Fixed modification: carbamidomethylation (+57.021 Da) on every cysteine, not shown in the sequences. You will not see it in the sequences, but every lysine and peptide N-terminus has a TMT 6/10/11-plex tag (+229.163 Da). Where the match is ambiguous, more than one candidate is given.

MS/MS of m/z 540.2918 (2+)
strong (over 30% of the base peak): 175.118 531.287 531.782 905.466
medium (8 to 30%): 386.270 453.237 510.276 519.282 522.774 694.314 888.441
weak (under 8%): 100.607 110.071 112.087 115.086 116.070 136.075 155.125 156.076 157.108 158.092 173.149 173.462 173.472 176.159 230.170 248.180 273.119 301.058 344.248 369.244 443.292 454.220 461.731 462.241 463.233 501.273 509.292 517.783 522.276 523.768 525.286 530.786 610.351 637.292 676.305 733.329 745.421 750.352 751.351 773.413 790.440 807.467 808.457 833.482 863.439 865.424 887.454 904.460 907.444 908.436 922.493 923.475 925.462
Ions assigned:
ion	m/z
y1	175.118
y5	637.292
y6	694.314
b1	386.270
b2	443.292
b5	790.440
b6	905.466
b6++	453.237
y1-H2O	157.108
y1-NH3	158.092
y2-NH3	273.119
y6-H2O	676.305
b4-NH3	610.351
b5-NH3	773.413
b6-H2O	887.454
b6-NH3	888.441
prec-H2O++	531.287
prec-NH3++	531.782
imm(R-NH3)	112.087
imm(Y)	136.075
tag ion	230.170
ID: RGPSYDR
Chance of being right: 0.90
Monoisotopic mass: 1078.5722 Da
Precursor mass error: -3.0 ppm
Matched intensity: 74%
Bond coverage: 4 of 6
From protein: RRM domain-containing protein (CTHT_0062190, G0SE27)
Position in protein: 269-275
Protein's organism: Chaetomium thermophilum
Neutral mass: 1078.569 Da

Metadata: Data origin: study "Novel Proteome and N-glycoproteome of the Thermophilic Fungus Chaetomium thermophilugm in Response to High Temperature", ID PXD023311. Sample species: Thermochaetoides thermophila. Experimental condition: strain: CGMCC 3.17990; material: mycelium; medium: CCM medium; time: 3 days growth; temperature: 30, 50 and 55 °C mixed in one TMT set; fraction: 2. The proteins underwent trypsin digestion. Acquired on Q Exactive Plus with HCD.